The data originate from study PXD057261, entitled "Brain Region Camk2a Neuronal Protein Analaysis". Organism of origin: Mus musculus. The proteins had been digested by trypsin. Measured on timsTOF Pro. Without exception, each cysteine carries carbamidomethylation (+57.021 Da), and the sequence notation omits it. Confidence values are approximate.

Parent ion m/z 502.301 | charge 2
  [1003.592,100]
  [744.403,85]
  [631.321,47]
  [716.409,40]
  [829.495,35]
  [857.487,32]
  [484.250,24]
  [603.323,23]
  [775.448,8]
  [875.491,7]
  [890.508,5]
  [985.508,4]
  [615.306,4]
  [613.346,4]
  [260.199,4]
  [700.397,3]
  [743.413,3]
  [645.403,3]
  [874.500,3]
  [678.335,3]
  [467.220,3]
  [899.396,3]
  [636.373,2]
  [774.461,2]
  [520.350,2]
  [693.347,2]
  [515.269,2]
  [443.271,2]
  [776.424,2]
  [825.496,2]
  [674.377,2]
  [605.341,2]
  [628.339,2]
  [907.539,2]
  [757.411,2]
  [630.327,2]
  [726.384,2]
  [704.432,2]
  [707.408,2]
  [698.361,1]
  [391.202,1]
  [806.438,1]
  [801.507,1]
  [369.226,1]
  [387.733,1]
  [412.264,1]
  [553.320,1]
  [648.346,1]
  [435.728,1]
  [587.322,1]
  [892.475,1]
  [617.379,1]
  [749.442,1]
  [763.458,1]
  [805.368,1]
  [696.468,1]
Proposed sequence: [+27.9949]-ALRDFLLK
Assignment confidence: 75%
Lower-ranked matches: something else (25%)
Precursor neutral mass: 1002.587 Da
Ion assignments: 260.199 is y(2) +LK; 520.350 is y(4) +FL; 369.226 is b(3) +[+27.9949]-ALR; 484.250 is b(4) +D; 631.321 is b(5) +F; 744.403 is b(6) +L; 857.487 is b(7) +L; 774.461 is y(6)-NH3; 387.733 is y(6)-NH3++; 467.220 is b(4)-NH3; 726.384 is b(6)-H2O; 603.323 is a(5); 716.409 is a(6); 829.495 is a(7); 1003.592 is p